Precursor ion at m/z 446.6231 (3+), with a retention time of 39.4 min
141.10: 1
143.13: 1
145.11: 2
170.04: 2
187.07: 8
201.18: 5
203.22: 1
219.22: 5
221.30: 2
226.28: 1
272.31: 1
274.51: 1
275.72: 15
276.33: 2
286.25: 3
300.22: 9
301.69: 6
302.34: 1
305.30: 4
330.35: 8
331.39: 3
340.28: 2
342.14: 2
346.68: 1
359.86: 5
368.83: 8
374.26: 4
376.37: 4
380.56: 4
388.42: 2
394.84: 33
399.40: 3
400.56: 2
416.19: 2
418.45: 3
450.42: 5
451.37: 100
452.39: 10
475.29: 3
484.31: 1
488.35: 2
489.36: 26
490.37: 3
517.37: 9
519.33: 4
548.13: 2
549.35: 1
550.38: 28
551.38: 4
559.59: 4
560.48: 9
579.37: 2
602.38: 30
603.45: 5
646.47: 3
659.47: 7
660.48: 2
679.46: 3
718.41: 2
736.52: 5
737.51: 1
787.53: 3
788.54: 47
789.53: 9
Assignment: [iTRAQ8plex]-AILGEVK[iTRAQ8plex] - 0.99
Modified residues: an iTRAQ 8-plex tag on the N-terminus and an iTRAQ 8-plex tag on K7; Molecular formula: C47[13C]14H108N14[15N]2O16; Calculated monoisotopic mass: 1336.8540 Da; Backbone bonds with an ion: 6 of 6; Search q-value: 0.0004; Neutral mass: 1336.847 Da
Peak annotations: 451.37 is y1, 788.54 is b5, 394.84 is b5++, 602.38 is b3, 550.38 is y2, 489.36 is b2, 275.72 is y2++, 452.39 is y1 iso1, 789.53 is b5 iso1, 368.83 is y4++, 330.35 is b4++, 659.47 is b4, 603.45 is b3 iso1, 736.52 is y4, 551.38 is y2 iso1, 376.37 is b1, 679.46 is y3, 490.37 is b2 iso1, 660.48 is b4 iso1, 737.51 is y4 iso1

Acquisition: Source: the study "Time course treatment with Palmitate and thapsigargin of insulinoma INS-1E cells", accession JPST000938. This sample is of Rattus rattus origin. Protease for the digest: trypsin. Tandem mass spectra were obtained on LTQ Orbitrap Velos by means of CID fragmentation. Expect fragment mass errors of up to 0.5 m/z.